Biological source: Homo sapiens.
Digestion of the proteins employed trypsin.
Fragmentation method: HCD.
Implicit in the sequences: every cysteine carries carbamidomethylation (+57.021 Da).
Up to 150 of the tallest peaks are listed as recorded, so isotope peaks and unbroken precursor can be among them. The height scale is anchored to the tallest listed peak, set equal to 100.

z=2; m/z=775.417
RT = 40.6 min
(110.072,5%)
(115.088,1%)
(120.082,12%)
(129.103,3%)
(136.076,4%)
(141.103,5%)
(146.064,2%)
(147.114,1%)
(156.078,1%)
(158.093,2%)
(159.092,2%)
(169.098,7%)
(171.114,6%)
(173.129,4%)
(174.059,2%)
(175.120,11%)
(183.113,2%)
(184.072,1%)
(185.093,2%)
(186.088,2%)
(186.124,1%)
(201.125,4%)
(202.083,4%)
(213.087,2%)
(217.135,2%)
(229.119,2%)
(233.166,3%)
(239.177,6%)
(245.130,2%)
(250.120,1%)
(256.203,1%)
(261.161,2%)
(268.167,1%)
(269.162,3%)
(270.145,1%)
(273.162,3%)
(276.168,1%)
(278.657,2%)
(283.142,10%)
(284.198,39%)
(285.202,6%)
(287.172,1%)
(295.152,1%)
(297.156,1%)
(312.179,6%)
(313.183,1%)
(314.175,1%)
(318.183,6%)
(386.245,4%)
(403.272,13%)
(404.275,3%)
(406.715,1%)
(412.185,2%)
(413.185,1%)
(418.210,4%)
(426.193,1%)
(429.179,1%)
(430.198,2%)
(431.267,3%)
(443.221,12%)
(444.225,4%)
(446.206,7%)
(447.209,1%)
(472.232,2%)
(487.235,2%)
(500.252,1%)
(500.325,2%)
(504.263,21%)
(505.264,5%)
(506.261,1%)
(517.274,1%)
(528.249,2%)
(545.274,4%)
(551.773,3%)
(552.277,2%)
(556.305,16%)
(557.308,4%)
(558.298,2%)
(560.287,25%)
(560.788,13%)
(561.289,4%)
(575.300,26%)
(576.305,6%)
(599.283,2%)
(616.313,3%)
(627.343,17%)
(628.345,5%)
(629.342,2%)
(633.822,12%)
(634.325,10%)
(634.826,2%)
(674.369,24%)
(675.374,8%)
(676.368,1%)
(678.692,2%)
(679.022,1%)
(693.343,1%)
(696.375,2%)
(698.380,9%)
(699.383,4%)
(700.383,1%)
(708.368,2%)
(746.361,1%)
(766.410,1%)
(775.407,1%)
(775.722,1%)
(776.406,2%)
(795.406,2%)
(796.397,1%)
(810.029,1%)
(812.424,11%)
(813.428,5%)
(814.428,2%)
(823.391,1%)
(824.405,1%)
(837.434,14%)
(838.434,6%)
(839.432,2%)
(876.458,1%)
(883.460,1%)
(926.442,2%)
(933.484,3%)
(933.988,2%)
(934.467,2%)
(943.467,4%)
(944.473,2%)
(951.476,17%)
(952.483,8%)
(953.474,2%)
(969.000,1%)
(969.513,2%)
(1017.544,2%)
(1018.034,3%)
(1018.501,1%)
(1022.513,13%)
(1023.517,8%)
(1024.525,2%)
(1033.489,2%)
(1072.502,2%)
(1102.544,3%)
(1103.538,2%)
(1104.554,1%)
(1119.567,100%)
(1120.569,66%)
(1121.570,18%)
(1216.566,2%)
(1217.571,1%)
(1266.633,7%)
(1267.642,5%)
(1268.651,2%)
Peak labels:
y1	175.120
y2	276.168
y4	504.263
y5	575.300
y6	674.369
y7	837.434
y8	951.476
y9	1022.513
y10	1119.567
y10^2	560.287
y11	1266.633
y11^2	633.822
b2	171.114
b3	284.198
b4	431.267
b8	876.458
y1-NH3	158.093
y4-NH3	487.235
y10-NH3	1102.544
y10-NH3^2	551.773
b7-NH3	696.375
a3	256.203
a4	403.272
prec-H2O^2	766.410
internal PA-CO	141.103
internal PA	169.098
internal AN	186.088
internal FP-CO	217.135
internal LF-CO	233.166
internal FP	245.130
internal LF	261.161
internal VAP	268.167
internal PAN	283.142
internal GLF	318.183
internal PANY	446.206
internal PANYV	545.274
internal PANYVA	616.313
Imm-F	120.082
Imm-Y	136.076
b3 isotope	285.202
a4 isotope	404.275
internal PANY isotope	447.209
y4 isotope	505.264
y10-NH3^2 isotope	552.277
y10^2 isotope	560.788
y10^2 2nd isotope	561.289
y5 isotope	576.305
y11^2 isotope	634.325
y11^2 2nd isotope	634.826
y6 isotope	675.374
y7 isotope	838.434
y7 2nd isotope	839.432
y8 isotope	952.483
y9 isotope	1023.517
y9 2nd isotope	1024.525
y10-NH3 isotope	1103.538
y10 isotope	1120.569
y10 2nd isotope	1121.570
y11 isotope	1267.642
y11 2nd isotope	1268.651
Top candidate: LGLFPANYVAPMTR, 99%
Modifications: none
Molecular formula: C72H112N18O18S
Calculated monoisotopic mass: 1548.8123 Da
Backbone bonds with an ion: 11 of 13
Protein: GRB2-related adapter protein 2 (GRAP2, O75791)
Residues: 317-330
Stretches of unproven order: L1-G2, P11-M12